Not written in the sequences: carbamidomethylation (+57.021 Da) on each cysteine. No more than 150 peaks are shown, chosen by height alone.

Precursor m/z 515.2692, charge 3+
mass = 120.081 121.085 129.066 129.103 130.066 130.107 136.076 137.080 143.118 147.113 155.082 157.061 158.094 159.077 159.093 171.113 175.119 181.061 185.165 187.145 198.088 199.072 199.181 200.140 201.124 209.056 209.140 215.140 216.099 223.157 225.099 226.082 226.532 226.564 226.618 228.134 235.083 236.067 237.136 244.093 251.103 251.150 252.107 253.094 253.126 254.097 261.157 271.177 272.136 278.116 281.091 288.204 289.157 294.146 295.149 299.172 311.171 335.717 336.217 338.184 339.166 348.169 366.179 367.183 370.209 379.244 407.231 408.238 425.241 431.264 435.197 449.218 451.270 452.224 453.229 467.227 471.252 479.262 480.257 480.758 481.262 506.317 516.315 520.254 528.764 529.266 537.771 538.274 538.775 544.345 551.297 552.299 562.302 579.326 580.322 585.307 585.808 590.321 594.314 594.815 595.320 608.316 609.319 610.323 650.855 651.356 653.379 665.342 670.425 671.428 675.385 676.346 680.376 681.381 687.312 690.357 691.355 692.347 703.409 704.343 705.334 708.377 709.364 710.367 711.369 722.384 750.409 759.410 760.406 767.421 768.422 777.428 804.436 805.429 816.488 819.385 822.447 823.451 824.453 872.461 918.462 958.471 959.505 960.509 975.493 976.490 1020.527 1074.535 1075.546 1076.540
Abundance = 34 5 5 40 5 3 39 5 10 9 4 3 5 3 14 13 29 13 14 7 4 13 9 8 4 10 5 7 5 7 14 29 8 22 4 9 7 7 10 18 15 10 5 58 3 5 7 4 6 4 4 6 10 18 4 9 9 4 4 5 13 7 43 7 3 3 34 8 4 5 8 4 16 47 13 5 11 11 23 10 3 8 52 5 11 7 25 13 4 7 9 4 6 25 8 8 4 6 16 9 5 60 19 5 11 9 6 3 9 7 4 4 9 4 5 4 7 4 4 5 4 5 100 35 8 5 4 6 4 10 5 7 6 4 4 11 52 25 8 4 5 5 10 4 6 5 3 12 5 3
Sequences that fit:
1. ENLIDHLTGVYNR (prob. 99%)
Mods: none; Elemental formula: C67H106N20O22; Calculated mass: 1542.7791 Da; Mass error: +4.3 ppm; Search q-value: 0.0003; Protein: Diguanylate cyclase (GGDEF) domain-containing protein (Ferpe_1566, H9UDP0)
Fragment ions: y1 at 175.119; y3 at 452.224; y3^2 at 226.618; y4 at 551.297; y5 at 608.316; y6 at 709.364; y7 at 822.447; y8 at 959.505; y8^2 at 480.257; y9 at 1074.535; y9^2 at 537.771; y10^2 at 594.314; y11^2 at 650.855; b2 at 244.093; y1-NH3 at 158.094; y2-NH3 at 272.136; y3-NH3 at 435.197; y6-H2O at 691.355; y7-H2O at 804.436; y7-NH3 at 805.429; y8-H2O^2 at 471.252; y9-H2O^2 at 528.764; y10-H2O^2 at 585.307; b2-H2O at 226.082; b3-H2O at 339.166; b6-H2O at 704.343; b8-H2O at 918.462; b9-H2O at 975.493; a2 at 216.099; int TG at 159.077; int LT-CO at 187.145; int NL-CO at 200.140; int LT at 215.140; int HL-CO at 223.157; int DH-CO at 225.099; int NL at 228.134; int HL at 251.150; int DH at 253.094; int YN at 278.116; int IDH at 366.179; int DHLT at 467.227; int LIDH at 479.262; imm(Y) at 136.076; imm(Y) 13C at 137.080; int DH 13C at 254.097; int IDH 13C at 367.183; y3 13C at 453.229; y8^2 13C at 480.758; y8^2 13C2 at 481.262; y9-H2O^2 13C at 529.266; y9^2 13C at 538.274; y9^2 13C2 at 538.775; y4 13C at 552.299; y10-H2O^2 13C at 585.808; y10^2 13C at 594.815; y10^2 13C2 at 595.320; y5 13C at 609.319; y5 13C2 at 610.323; y11^2 13C at 651.356; y6 13C at 710.367; y6 13C2 at 711.369; y7 13C at 823.451; y7 13C2 at 824.453; y8 13C at 960.509; b9-H2O 13C at 976.490; y9 13C at 1075.546; y9 13C2 at 1076.540
Likely interfering peptide: GLVHVFNPTQYIR [z=3] - b2 at 171.113; y2 at 288.204; y3 at 451.270; y4 at 579.326; b6 at 653.379; y5 at 680.376; b7 at 767.421; y6 at 777.428

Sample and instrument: The origin of the sample is Fervidobacterium pennivorans DSM 9078. Sample details: strain: DSM 9078; genome: CP003260. The protease here was trypsin. Measurements were performed with Orbitrap Exploris 480 as the instrument.